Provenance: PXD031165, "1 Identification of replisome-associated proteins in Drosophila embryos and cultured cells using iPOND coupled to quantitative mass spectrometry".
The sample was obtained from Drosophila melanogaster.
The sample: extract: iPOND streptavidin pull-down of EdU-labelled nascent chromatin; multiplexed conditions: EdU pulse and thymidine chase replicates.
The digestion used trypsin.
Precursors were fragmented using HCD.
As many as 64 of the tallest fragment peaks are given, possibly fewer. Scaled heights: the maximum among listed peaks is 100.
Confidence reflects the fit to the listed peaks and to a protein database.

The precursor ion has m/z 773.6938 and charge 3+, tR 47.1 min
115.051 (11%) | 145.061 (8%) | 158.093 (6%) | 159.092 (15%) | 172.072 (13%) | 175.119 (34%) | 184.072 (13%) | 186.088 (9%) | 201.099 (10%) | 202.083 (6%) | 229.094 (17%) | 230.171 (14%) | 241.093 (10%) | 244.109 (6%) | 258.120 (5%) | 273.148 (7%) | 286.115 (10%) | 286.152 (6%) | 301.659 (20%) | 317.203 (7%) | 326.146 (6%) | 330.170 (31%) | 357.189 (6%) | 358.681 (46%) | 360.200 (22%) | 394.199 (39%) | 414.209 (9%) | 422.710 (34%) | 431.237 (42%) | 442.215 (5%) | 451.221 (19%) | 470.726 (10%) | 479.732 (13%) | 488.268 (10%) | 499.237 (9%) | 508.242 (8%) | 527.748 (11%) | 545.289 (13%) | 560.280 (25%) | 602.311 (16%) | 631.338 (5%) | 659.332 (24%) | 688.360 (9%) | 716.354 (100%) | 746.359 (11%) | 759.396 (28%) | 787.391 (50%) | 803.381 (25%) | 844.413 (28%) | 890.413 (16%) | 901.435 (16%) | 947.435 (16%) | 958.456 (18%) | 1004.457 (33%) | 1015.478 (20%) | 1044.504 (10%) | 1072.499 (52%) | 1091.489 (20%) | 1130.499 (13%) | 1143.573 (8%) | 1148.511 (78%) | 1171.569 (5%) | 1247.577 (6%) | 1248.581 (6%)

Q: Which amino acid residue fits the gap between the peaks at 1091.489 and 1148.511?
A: Measured gap 57.022 versus residue mass 57.021: a match to glycine (G).

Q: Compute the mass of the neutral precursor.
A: 2318.060 Da, the result of (m/z minus 1.00728) times 3.

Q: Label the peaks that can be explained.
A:
175.12  y1
360.20  y3
560.28  y5
746.36  y6
803.38  y7
890.41  y8
947.44  y9
1004.46  y10
1091.49  y11
1148.51  y12
1247.58  y13
317.20  b1
488.27  b4
545.29  b5
602.31  b6
659.33  b7
716.35  b8
787.39  b9
844.41  b10
901.44  b11
958.46  b12
1015.48  b13
1072.50  b14
1171.57  b15
158.09  y1-17
286.15  y2-17
414.21  y4-17
1130.50  y12-18
631.34  a7
688.36  a8
759.40  a9
1044.50  a14
1143.57  a15
115.05  int. GG
145.06  int. GS
172.07  int. GGG
184.07  int. GSG-18
186.09  int. GQ
202.08  int. GSG
229.09  int. GGGG
244.11  int. GW
159.09  imm. W
230.17  whole tag
1248.58  y13 isotope

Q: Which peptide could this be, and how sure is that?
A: (tmt)-SGGGGGGGAGGGGGVGSGGSGWEAGQR (confidence 0.99)

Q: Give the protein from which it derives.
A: LD23647p (Dmel\CG5787, Q9VK59), residues 426 to 452.

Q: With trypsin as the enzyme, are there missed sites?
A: Zero.

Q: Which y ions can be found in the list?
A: y1, y3, y5, y6, y7, y8, y9, y10, y11, y12 and y13.

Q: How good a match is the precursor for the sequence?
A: With a calculated m/z of 773.6935, the error comes to +0.4 ppm.